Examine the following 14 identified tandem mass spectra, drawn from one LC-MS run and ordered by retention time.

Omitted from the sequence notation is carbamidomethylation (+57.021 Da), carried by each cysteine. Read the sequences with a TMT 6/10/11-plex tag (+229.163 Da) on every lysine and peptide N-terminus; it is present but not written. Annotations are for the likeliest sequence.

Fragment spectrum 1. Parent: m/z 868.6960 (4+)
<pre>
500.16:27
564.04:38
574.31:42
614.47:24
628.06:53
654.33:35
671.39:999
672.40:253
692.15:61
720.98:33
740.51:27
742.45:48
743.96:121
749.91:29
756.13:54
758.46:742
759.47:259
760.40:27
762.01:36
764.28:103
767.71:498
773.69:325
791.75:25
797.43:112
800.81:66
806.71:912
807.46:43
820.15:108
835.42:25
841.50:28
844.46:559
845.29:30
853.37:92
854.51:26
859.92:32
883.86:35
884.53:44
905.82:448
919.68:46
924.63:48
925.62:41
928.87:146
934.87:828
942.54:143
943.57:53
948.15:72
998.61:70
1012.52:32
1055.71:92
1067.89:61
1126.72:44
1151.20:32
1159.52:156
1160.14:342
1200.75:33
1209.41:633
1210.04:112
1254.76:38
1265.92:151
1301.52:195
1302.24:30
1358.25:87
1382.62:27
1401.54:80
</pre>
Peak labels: y5 = 574.31, y6 +P = 671.39, y7 +S = 758.46, y9 +AL = 942.54, y10 +L = 1055.71, b3 +QQQ = 614.47, b4 +Q = 742.45, b6 +QQ = 998.61, b7 +Q = 1126.72, b8 +Q = 1254.76, b9 +Q = 1382.62, b17²⁺ = 1159.52, b18²⁺ +V = 1209.41, b19²⁺ +L = 1265.92, b22²⁺ +ALS = 1401.54, y6-NH3 = 654.33, y9-H2O = 924.63, b20²⁺ or y23²⁺ = 1301.52, y6 13C = 672.40, y7 13C = 759.47, y9 13C = 943.57
Possible identities:
1) QQQQQQQQQQQQQQHSAVLALSPSQSPR (99%)
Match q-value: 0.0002

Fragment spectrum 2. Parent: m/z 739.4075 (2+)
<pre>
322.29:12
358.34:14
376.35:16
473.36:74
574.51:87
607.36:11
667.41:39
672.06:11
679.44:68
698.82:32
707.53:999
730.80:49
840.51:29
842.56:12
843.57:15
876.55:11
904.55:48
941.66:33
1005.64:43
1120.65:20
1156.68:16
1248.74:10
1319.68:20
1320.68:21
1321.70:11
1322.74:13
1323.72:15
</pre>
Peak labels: y1 +K = 376.35, y3 +PT = 574.51, y7 = 1005.64, y8 +D = 1120.65, b3 +GAD = 473.36, b7 = 904.55, y6-H2O = 840.51
Possible identities:
1) GADM(ox)NGLPTK (90%)
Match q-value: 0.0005

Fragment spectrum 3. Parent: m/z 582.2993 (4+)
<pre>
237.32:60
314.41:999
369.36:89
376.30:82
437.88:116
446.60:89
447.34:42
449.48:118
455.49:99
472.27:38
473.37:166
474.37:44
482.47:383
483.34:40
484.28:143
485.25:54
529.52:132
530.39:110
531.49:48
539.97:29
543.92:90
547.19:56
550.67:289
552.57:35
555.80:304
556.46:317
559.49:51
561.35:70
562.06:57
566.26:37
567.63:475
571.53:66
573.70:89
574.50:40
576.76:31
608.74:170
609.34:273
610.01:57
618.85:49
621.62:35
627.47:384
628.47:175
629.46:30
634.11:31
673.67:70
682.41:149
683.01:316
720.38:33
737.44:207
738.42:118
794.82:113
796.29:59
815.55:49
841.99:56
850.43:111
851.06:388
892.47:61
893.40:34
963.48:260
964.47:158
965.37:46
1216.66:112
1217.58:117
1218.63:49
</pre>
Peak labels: y1 +K = 376.30, y2 +P = 473.37, y2²⁺ = 237.32, y4 +PG = 627.47, y4²⁺ = 314.41, y10²⁺ = 555.80, y12²⁺ +GV = 634.11, y13²⁺ +P = 682.41, b6 = 892.47, b7 +A = 963.48, b7²⁺ = 482.47, b10 +PGV = 1216.66, b10²⁺ = 608.74, b16²⁺ = 850.43, b2-H2O = 472.27, y6-H2O or y15-H2O²⁺ = 737.44, y2 13C = 474.37, y4 13C = 628.47, b6 13C = 893.40, b7 13C = 964.47
Possible identities:
1) MEEESGAPGVPSGNGAPGPK (90%)
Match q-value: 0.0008

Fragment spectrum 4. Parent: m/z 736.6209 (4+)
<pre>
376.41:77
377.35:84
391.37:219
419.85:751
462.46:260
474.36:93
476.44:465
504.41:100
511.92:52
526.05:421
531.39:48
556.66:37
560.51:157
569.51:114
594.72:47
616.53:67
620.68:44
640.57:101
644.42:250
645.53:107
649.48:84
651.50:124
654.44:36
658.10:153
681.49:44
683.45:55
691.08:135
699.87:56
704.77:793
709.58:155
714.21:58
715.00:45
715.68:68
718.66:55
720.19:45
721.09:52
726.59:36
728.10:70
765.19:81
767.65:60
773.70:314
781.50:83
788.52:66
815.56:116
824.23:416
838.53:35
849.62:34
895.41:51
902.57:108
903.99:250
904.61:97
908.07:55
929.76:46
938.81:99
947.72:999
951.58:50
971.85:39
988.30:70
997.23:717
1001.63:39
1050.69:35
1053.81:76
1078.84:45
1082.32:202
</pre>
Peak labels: y1 +K = 376.41, y2 +Q = 504.41, y3 +F = 651.50, y4 +H = 788.52, y5 +N = 902.57, y6 +V = 1001.63, y9²⁺ +GQQ = 658.10, y11²⁺ +AC = 773.70, y12²⁺ +T = 824.23, y13²⁺ +C = 903.99, y14²⁺ +S = 947.72, y15²⁺ +V = 997.23, y16²⁺ +I = 1053.81, y17²⁺ +G = 1082.32, b2 +ED = 474.36, b3 +G = 531.39, b4 +L = 644.42, b5 +H = 781.50, b5²⁺ = 391.37, b6 +G = 838.53, b6²⁺ = 419.85, b7 +I = 951.58, b7²⁺ = 476.44, b8 +V = 1050.69, b8²⁺ = 526.05, b9²⁺ +S = 569.51, b10²⁺ +C = 649.48, b11²⁺ +T = 699.87, b13²⁺ +AC = 815.56, b15²⁺ +GQ = 908.07, b11-H2O²⁺ = 691.08, b19³⁺ or y11-NH3²⁺ = 765.19, b4 13C = 645.53
Possible identities:
1) EDGLHGIVSCTACGQQVNHFQK (99%)
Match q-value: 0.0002

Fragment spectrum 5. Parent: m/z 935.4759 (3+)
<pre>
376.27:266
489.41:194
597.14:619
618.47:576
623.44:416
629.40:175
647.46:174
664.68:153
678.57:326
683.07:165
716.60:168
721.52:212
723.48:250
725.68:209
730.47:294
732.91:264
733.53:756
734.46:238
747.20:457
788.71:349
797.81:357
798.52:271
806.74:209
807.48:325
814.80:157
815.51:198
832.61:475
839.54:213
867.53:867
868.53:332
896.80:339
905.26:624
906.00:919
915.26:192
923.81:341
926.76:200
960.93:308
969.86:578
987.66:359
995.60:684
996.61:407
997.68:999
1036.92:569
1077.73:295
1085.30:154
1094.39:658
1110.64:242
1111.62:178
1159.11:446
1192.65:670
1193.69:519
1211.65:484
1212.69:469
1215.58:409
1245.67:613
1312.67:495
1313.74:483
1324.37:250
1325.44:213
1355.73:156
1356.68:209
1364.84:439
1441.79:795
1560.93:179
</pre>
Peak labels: y1 +K = 376.27, y2 +I = 489.41, y3 +E = 618.47, y4 +D = 733.53, y5 +V = 832.61, y6 +Y = 995.60, y7 +D = 1110.64, y8 +T = 1211.65, y9 +T = 1312.67, y10²⁺ +H = 725.68, y14²⁺ = 969.86, b4 = 629.40, b5 +T = 730.47, b6 +H = 867.53, b8 +PI = 1077.73, b9 +D = 1192.65, b9²⁺ = 597.14, b10 +Y = 1355.73, b10²⁺ = 678.57, b11²⁺ +H = 747.20, b12²⁺ +T = 797.81, b16²⁺ = 1036.92, b17²⁺ +D = 1094.39, y5-NH3 = 815.51, y10-H2O²⁺ = 716.60, b17-H2O²⁺ = 1085.30, y4 13C = 734.46, b6 13C = 868.53, y6 13C = 996.61, y7 13C = 1111.62, b9 13C = 1193.69, y9 13C = 1313.74
Possible identities:
1) ENGVTHPIDYHTTDYVDEIK (99%)
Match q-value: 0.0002

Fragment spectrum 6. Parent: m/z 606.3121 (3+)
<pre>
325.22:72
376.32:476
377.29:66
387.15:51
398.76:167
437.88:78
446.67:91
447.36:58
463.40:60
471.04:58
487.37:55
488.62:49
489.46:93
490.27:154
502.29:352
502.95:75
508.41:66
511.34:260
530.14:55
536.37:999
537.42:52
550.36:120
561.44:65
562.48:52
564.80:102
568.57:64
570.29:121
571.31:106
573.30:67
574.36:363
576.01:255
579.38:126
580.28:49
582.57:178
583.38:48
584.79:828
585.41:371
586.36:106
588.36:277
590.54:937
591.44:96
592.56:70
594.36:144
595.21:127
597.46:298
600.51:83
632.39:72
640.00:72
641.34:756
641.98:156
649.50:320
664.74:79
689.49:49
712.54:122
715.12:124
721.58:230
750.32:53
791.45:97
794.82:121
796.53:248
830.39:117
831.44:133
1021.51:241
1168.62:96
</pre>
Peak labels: y1 +K = 376.32, y2 +C = 536.37, y3 +L = 649.50, y3²⁺ = 325.22, y4 +F = 796.53, y4²⁺ = 398.76, y5²⁺ +E = 463.40, b5 = 791.45, b6²⁺ +T = 446.67, b7 +E = 1021.51, b7²⁺ = 511.34, b8 +F = 1168.62, b8²⁺ = 584.79, b9²⁺ +L = 641.34, b10²⁺ +C = 721.58, b6-H2O²⁺ = 437.88, b7-H2O²⁺ = 502.29, b8-H2O²⁺ = 576.01, b10-H2O²⁺ = 712.54, parent-H2O³⁺ = 600.51, y1 13C = 377.29, y2 13C = 537.42
Possible identities:
1) ESPTM(ox)TEFLCK (99%)
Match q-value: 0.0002

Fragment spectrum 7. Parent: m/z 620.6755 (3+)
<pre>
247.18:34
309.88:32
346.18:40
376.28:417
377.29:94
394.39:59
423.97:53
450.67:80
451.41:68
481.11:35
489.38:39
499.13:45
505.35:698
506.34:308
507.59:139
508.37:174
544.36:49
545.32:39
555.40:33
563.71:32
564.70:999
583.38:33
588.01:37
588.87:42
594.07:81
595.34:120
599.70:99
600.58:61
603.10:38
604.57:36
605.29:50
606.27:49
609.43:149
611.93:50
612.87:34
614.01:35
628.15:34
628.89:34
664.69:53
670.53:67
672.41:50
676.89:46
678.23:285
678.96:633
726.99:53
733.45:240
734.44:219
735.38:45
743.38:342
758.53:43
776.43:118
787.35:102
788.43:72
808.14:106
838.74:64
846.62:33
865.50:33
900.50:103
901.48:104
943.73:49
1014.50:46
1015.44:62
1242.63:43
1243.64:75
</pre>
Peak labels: y1 +K = 376.28, y2 +E = 505.35, y4 +DI = 733.45, y5 +L = 846.62, y11²⁺ = 758.53, b3 +DAQ = 544.36, b4 +Q = 672.41, b5 +D = 787.35, b6 +L = 900.50, b7 +N = 1014.50, b7²⁺ = 507.59, b8²⁺ +L = 564.70, b9 +D = 1242.63, b10²⁺ +I = 678.23, y1 13C = 377.29, y2 13C = 506.34
Possible identities:
1) DAQQDLNLDIEK (99%)
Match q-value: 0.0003

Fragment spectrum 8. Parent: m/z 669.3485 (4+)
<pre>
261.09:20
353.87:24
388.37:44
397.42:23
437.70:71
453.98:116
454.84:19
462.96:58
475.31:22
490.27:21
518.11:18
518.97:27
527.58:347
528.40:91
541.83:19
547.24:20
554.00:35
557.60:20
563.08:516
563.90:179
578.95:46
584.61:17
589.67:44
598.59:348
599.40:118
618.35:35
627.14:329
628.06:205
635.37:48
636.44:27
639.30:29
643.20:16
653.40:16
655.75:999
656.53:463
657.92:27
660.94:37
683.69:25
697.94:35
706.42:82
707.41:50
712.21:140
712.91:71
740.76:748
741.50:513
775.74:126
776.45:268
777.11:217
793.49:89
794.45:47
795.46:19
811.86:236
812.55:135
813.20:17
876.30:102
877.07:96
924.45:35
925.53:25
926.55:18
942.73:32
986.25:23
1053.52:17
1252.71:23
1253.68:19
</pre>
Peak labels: y12²⁺ = 655.75, y13²⁺ +I = 712.21, y14²⁺ +G = 740.76, y15²⁺ +A = 775.74, y16²⁺ +A = 811.86, y17²⁺ +E = 876.30, b3 +NYQ = 635.37, b4 +A = 706.42, b5 +S = 793.49, b6 +M = 924.45, b7 +E = 1053.52, b7²⁺ = 527.58, b8²⁺ +A = 563.08, b10 +AG = 1252.71, b10²⁺ = 627.14, b2-NH3 = 490.27, b3-NH3 = 618.35, b5 13C = 794.45, b6 13C = 925.53, b10 13C = 1253.68
Possible identities:
1) NYQASMEAAGIPVSFGGHRPLSR (99%)
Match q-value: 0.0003

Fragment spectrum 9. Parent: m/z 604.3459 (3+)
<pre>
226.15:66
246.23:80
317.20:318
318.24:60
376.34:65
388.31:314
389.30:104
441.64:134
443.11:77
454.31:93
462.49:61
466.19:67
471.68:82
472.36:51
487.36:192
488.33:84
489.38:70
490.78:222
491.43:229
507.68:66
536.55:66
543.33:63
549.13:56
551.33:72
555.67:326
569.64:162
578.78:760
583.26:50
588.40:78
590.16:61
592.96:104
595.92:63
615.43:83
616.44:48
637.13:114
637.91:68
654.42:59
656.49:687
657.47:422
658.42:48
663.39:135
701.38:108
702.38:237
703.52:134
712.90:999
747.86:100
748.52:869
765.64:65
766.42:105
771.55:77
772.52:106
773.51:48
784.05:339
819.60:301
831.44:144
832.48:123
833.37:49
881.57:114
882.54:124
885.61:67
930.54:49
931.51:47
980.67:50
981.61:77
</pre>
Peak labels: y2 +AR = 246.23, y3 +A = 317.20, y4 +A = 388.31, y5 +V = 487.36, y6 +Q = 615.43, y7 +S = 702.38, y8 +E = 831.44, y9 +V = 930.54, y11²⁺ +PQ = 578.78, b2 +LE = 472.36, b3 +A = 543.33, b4 +L = 656.49, b6 +PQ = 881.57, b7 +V = 980.67, b7²⁺ = 490.78, b8²⁺ +E = 555.67, b11²⁺ +SQV = 712.90, b12²⁺ +A = 747.86, b2-H2O = 454.31, y4 13C = 389.30, y5 13C = 488.33, y7 13C = 703.52
Possible identities:
1) LEALPQVESQVAAAR (99%)
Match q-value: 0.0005

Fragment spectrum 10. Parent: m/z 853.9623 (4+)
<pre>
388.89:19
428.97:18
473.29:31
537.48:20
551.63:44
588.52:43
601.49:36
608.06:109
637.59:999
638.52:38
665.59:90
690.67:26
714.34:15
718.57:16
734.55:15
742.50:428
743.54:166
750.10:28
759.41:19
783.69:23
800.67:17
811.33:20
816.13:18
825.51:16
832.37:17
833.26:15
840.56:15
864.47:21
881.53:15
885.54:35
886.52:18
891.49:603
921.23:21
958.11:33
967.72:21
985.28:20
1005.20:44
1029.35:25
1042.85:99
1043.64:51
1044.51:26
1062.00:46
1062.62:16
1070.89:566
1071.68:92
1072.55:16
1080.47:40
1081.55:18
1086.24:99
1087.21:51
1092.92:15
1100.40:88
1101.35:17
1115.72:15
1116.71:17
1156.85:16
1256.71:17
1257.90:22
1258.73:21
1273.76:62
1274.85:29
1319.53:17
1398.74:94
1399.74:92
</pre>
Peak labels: y6 = 742.50, y8²⁺ +KD = 608.06, y9²⁺ +D = 665.59, y14²⁺ = 958.11, y16²⁺ +PQ = 1070.89, b9 = 1273.76, b9²⁺ = 637.59, b11²⁺ +PQ = 750.10, b13²⁺ +TQ = 864.47, b14²⁺ +L = 921.23, b15²⁺ +Q = 985.28, b17²⁺ +DD = 1100.40, b19³⁺ +KD = 891.49, b16²⁺ or b23³⁺ = 1042.85, y6 13C = 743.54, b9 13C = 1274.85
Possible identities:
1) VQYRPVEGDPQTQLQDDKDPMLILR (99%)
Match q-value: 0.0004

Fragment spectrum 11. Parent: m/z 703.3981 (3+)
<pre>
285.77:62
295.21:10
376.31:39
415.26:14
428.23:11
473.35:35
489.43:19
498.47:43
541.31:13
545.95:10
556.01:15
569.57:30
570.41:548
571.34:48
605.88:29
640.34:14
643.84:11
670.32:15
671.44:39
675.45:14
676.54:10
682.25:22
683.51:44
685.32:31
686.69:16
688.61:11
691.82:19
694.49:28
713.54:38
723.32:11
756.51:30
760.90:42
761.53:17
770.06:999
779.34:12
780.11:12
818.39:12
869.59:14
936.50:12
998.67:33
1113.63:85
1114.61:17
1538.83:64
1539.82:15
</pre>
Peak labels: y1 +K = 376.31, y2 +P = 473.35, y3 +P = 570.41, y3²⁺ = 285.77, y4 +L = 683.51, y7²⁺ +PSQ = 498.47, b2 +NA = 415.26, b5 +PPF = 756.51, b6 +L = 869.59, b7 +E = 998.67, b8 +D = 1113.63, b9²⁺ +P = 605.88, b11²⁺ +SQ = 713.54, b12 +L = 1538.83, b12²⁺ = 770.06, b12-H2O²⁺ = 760.90, y3 13C = 571.34, b8 13C = 1114.61, b12 13C = 1539.82
Possible identities:
1) NAPPFLEDPSQLPPK (99%)
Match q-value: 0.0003

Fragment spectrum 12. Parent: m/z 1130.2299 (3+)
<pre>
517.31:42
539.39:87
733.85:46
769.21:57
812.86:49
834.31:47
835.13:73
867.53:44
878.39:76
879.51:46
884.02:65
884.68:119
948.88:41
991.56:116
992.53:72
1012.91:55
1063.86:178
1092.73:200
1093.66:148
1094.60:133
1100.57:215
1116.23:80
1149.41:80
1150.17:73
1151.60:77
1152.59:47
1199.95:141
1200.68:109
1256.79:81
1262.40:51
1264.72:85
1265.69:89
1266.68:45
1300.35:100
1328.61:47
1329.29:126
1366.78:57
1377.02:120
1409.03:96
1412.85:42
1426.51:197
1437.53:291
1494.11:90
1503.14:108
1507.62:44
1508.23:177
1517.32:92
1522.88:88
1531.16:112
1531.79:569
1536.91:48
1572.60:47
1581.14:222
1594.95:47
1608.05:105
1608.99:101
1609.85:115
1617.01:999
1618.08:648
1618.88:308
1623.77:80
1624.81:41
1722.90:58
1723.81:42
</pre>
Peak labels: y2 +YK = 539.39, y6 = 867.53, y8 +PQ = 1092.73, y12 = 1536.91, y13²⁺ +M = 834.31, y14²⁺ +V = 884.02, y15²⁺ +E = 948.88, y16²⁺ +Q = 1012.91, y19²⁺ +CIT = 1199.95, y26²⁺ = 1531.16, b3 +VGM = 517.31, b7 = 878.39, b8 +I = 991.56, b9 +C = 1151.60, b10 +I = 1264.72, b19²⁺ = 1149.41, b7 13C = 879.51, b8 13C = 992.53, y8 13C = 1093.66, b9 13C = 1152.59
Possible identities:
1) VGMGCGSICITQEVMACGRPQGTAVYK (99%)
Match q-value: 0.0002

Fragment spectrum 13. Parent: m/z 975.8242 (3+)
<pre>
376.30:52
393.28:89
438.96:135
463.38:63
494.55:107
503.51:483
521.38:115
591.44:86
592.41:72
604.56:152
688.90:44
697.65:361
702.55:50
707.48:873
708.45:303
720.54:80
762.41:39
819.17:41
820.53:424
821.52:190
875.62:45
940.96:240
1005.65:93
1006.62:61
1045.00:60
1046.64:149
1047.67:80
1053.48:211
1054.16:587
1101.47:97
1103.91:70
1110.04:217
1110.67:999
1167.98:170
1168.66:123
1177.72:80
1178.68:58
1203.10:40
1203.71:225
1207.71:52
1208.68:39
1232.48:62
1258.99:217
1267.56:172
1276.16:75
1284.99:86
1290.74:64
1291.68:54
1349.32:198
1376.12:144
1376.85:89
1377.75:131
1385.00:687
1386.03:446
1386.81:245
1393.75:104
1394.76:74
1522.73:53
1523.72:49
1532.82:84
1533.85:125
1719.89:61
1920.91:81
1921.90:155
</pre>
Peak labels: y1 +K = 376.30, y2 +S = 463.38, y3 +Q = 591.44, y4 +E = 720.54, y5²⁺ +R = 438.96, y6 +E = 1005.65, y6²⁺ = 503.51, y8 +SD = 1207.71, y8²⁺ = 604.56, y10 +GE = 1393.75, y10²⁺ = 697.65, y11 +E = 1522.73, y14²⁺ +MLL = 940.96, y16²⁺ +PE = 1053.48, y17²⁺ +I = 1110.04, y19²⁺ +AD = 1203.10, y20²⁺ +Q = 1267.56, b1 +Y = 393.28, b2 +Q = 521.38, b4 +AD = 707.48, b5 +I = 820.53, b7 +PE = 1046.64, b8 +M = 1177.72, b9 +L = 1290.74, b11 +LE = 1532.82, b15 = 1920.91, b17²⁺ +ER = 1103.91, b19²⁺ +EQ = 1232.48, y17-H2O²⁺ or y17-NH3²⁺ = 1101.47, y18²⁺ or b18²⁺ = 1167.98, b4 13C = 708.45, b5 13C = 821.52, y6 13C = 1006.62, b7 13C = 1047.67, b8 13C = 1178.68, y8 13C = 1208.68, b9 13C = 1291.68, y10 13C = 1394.76, y11 13C = 1523.72
Possible identities:
1) YQADIPEMLLEGESDEREQSK (99%)
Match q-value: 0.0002

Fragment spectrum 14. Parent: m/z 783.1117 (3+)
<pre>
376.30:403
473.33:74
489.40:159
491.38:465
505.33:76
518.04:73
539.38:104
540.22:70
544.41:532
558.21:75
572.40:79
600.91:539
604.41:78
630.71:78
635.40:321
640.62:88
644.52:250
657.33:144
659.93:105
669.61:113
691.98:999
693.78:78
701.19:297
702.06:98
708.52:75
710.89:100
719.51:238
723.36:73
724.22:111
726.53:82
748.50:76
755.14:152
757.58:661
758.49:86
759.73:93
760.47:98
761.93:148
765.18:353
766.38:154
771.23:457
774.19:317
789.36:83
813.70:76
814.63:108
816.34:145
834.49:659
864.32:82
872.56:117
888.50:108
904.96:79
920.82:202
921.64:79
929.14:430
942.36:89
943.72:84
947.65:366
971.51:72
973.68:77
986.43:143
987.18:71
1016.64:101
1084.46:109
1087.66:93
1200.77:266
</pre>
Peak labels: y1 +K = 376.30, y2 +D = 491.38, y3 +L = 604.41, y4 +D = 719.51, y5 +D = 834.49, y6 +L = 947.65, b5 = 789.36, b6 +V = 888.50, b7 +Q = 1016.64, b8 +A = 1087.66, b8²⁺ = 544.41, b9 +I = 1200.77, b9²⁺ = 600.91, b10²⁺ +S = 644.52, b11²⁺ +L = 701.19, b12²⁺ +L = 757.58, b14²⁺ +DD = 872.56, b15²⁺ +L = 929.14, y2-H2O = 473.33, y15-H2O²⁺ = 943.72, b10-H2O²⁺ = 635.40, b11-H2O²⁺ = 691.98, b12-H2O²⁺ = 748.50
Possible identities:
1) VDTMIVQAISLLDDLDK (99%)
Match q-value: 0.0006

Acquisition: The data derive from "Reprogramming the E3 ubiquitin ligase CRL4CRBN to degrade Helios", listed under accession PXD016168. The sample was prepared from Homo sapiens. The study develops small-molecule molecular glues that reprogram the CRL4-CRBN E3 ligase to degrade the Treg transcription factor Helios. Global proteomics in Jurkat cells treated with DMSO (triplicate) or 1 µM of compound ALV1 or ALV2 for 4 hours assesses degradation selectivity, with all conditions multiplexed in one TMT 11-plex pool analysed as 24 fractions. Sample details: run type: fraction series; strain: Jurkat; material: cells; health: T-cell acute lymphoblastic leukemia cell line; time: 4 hours; tmt channels: vehicle (DMSO) x3, ALV1 1 µM, ALV2 1 µM; fraction: 22. Digested with trypsin. The fragmentation method was CID, and the measurements were made on Orbitrap Fusion Lumos. Fragment masses are of low resolution, good to about 0.5 m/z.